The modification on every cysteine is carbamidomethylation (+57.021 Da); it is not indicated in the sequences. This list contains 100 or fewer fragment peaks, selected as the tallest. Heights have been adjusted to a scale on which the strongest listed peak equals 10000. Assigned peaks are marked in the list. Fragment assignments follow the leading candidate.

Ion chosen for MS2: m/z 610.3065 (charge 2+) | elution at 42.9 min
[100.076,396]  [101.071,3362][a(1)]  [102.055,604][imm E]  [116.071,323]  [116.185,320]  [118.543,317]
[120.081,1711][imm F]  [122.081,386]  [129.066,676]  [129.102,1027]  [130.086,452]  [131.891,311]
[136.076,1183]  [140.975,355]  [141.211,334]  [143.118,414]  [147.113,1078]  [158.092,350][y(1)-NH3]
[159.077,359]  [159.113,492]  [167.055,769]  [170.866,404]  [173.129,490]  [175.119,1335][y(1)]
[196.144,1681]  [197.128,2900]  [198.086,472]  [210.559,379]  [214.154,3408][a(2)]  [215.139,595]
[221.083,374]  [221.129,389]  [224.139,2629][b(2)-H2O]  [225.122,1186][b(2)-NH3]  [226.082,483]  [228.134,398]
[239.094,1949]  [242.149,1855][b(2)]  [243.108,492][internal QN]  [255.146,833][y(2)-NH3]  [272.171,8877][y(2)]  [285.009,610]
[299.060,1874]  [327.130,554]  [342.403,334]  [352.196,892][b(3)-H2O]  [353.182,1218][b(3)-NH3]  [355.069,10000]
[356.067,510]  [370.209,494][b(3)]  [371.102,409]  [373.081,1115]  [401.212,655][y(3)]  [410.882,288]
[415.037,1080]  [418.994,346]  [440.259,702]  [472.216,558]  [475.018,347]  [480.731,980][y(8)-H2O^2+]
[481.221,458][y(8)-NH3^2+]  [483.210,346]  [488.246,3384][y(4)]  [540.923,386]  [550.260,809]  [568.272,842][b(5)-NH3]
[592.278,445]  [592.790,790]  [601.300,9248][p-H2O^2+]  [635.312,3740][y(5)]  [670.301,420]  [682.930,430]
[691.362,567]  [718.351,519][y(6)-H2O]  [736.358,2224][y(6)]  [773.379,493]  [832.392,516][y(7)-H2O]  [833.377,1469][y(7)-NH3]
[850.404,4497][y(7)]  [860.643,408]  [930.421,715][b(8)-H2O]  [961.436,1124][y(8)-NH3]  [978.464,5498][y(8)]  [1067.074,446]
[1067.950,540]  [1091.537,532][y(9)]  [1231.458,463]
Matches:
- QLQNTFSEPR: 99%
Chemical formula: C52H82N16O18 | Calculated mass: 1218.5993 Da | Intensity explained: 59% | Bonds covered: 9 of 9 | Protein's organism: Marchantia polymorpha | Measured neutral mass: 1218.598 Da | Cleavage: one end was not made by the enzyme | Residues whose order the peaks leave open: none

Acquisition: Sample: Marchantia polymorpha. Recorded for this sample: run type: fraction series; material: thallus with rhizoids; pooled conditions: Tak-1, Tak-2, Mpfer-1, Mpmri-1; extract: strong cation exchange fractionation; fraction: SCX fraction 6. Proteolysis: trypsin. The instrument was Q Exactive Plus, and the fragmentation method was HCD.